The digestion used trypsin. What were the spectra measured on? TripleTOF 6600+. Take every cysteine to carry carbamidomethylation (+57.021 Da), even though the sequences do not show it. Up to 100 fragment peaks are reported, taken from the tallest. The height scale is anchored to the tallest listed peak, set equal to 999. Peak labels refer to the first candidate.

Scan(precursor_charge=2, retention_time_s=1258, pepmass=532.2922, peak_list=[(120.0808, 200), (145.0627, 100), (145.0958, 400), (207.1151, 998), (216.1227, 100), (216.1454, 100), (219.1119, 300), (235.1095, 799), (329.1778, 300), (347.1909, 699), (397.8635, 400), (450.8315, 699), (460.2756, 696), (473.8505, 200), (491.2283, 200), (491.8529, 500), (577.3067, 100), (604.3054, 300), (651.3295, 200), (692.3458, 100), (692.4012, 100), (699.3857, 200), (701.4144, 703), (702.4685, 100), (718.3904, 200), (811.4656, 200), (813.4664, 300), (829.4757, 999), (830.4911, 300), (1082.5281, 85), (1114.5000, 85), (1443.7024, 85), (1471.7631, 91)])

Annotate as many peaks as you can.
immonium F	120.0808
a_2	207.1151
b_2	235.1095
y_3-H2O	329.1778
y_3	347.1909
y_4	460.2756
b_4	491.2283
b_5	604.3054
b_6-H2O	699.3857
y_6	701.4144
y_7-H2O	811.4656
y_7	829.4757

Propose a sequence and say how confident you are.
SFQQLIEAK
Reliability: 0.99
Runners-up: nothing close

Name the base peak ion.
m/z 829.4757 is assigned as y_7, that is, the last 7 residues (QQLIEAK), charge 1+.

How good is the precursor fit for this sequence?
The computed m/z is 532.2928; the error is therefore -1.0 ppm.

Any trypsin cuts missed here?
Missed sites: 0.